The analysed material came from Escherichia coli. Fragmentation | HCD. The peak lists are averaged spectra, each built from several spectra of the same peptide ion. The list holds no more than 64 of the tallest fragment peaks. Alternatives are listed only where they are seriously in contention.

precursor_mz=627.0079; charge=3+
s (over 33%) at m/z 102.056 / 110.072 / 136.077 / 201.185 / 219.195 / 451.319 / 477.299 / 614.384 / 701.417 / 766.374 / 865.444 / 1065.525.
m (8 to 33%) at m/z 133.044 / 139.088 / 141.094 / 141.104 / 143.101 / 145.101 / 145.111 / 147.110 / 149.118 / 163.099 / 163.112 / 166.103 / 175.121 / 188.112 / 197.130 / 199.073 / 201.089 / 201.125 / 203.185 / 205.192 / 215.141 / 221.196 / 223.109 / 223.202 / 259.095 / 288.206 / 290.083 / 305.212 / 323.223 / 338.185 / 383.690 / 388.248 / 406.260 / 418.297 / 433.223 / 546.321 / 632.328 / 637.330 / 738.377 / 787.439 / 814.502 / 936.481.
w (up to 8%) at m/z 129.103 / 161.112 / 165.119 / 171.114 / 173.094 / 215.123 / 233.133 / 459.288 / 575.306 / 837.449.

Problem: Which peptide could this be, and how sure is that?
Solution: [iTRAQ8plex]-TAC[Carbamidomethyl]EVAEISYK[iTRAQ8plex] [99%]

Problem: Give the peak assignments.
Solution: 102.056 is E immonium, 133.044 is C(cam) immonium, 136.077 is Y immonium, 171.114 is int. VA, 173.094 is int. AE-CO, 201.089 is int. AE, 201.125 is int. IS, 290.083 is int. C[Carbamidomethyl]E, 305.212 is cleaved tag, 406.260 is b(1), 451.319 is y(1), 459.288 is b(2)-H2O, 477.299 is b(2), 614.384 is y(2), 637.330 is b(3), 701.417 is y(3), 738.377 is a(4), 766.374 is b(4), 814.502 is y(4), 837.449 is a(5), 865.444 is b(5), 936.481 is b(6), 1065.525 is b(7)